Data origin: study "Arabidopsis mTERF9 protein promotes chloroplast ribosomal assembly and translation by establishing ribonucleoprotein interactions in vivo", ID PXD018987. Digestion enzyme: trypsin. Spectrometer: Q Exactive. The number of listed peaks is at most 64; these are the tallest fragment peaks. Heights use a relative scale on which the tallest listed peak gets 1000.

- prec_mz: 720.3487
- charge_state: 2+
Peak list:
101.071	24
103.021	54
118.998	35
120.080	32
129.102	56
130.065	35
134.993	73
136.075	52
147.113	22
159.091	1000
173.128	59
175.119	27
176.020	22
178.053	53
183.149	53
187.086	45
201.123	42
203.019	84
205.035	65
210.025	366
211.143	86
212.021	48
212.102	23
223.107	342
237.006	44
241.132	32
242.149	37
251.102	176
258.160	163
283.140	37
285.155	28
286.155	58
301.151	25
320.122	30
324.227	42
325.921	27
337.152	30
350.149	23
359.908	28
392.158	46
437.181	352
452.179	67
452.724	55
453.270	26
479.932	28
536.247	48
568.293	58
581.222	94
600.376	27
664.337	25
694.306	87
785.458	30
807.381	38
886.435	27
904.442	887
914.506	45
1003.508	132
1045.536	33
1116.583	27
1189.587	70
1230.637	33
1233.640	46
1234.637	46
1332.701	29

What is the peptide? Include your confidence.
SYWVPLIEDSCK
Estimated confidence: near certain, 99%

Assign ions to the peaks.
129.10 -> y1-H2O+; 136.08 -> imm Y; 147.11 -> y1+; 159.09 -> imm W; 183.15 -> int. PL-CO; 211.14 -> int. PL; 223.11 -> a2+; 251.10 -> b2+; 258.16 -> int. WV-CO; 286.16 -> int. WV; 320.12 -> y3-NH3+; 324.23 -> int. PLI; 337.15 -> y3+; 350.15 -> int. YW; 437.18 -> b3+; 452.18 -> y4+; 452.72 -> y8++; 453.27 -> int. PLIE; 536.25 -> b4+; 568.29 -> int. PLIED; 581.22 -> y5+; 694.31 -> y6+; 807.38 -> y7+; 886.44 -> y8-H2O+; 904.44 -> y8+; 1003.51 -> y9+; 1189.59 -> y10+

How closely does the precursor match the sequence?
The theoretical m/z is 720.3474, which gives an error of +1.8 ppm.

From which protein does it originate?
Small ribosomal subunit protein uS10c (RPS10, Q9LK61), residues 101 to 112.

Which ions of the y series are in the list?
y1, y3, y4, y5, y6, y7, y8, y9 and y10.